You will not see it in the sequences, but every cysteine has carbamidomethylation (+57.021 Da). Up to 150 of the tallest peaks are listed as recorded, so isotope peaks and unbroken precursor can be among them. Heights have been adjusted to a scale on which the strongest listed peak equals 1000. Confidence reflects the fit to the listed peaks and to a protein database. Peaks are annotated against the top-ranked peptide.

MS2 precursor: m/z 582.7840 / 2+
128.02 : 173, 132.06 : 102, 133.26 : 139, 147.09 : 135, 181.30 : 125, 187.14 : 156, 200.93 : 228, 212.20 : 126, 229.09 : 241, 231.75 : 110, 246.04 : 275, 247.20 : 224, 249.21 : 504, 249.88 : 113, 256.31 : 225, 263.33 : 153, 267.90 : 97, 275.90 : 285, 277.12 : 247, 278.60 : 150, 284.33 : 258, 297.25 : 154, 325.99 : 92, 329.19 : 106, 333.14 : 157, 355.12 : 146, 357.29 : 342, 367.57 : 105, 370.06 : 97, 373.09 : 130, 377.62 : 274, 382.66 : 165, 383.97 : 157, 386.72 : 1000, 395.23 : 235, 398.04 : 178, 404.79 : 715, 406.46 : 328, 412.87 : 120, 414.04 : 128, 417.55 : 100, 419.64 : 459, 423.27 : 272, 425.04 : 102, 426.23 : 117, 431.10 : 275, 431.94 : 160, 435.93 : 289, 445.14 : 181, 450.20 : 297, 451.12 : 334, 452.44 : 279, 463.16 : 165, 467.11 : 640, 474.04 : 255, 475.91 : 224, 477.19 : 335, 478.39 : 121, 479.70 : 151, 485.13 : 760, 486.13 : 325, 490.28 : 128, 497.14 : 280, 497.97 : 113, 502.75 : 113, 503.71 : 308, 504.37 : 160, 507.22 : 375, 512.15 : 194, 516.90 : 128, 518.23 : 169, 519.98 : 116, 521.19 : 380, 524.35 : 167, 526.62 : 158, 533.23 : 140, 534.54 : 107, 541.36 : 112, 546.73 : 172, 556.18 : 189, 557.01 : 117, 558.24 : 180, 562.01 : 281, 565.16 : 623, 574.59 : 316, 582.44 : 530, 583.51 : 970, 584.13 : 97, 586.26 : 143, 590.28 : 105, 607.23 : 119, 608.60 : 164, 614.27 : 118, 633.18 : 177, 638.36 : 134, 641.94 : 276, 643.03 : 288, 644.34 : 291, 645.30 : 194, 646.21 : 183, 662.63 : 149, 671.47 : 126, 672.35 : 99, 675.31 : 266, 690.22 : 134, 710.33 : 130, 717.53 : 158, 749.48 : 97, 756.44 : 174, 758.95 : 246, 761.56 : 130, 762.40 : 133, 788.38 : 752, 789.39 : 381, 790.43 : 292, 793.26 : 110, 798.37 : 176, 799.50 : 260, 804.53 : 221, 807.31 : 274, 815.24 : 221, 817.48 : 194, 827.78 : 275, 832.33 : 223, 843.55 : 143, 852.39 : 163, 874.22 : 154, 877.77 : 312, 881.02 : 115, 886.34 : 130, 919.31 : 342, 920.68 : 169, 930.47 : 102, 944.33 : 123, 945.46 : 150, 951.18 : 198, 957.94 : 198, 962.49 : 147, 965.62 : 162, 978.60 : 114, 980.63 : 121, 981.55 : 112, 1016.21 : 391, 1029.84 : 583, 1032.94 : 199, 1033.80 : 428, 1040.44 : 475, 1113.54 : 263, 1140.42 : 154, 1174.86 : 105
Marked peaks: 132.06 -> y1; 406.46 -> b3; 477.19 -> b4; 788.38 -> b7; 249.21 -> a2; 478.39 -> b4 isotope; 789.39 -> b7 isotope
Putative IDs:
1. IYEAPDVMNL, probability 0.75
Neutral mass: 1163.553 Da

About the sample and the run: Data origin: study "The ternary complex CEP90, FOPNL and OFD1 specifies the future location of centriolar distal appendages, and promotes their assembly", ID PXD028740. The sample is from Homo sapiens. Recorded for this sample: strain: HEK293 Flp-In T-REx; material: centrosome-nucleus complexes; extract: streptavidin pull-down (BioID). Protease for the digest: trypsin. Precursors were fragmented using CID; instrument: Orbitrap Fusion. MS2 resolution: low (0.5 m/z tolerance).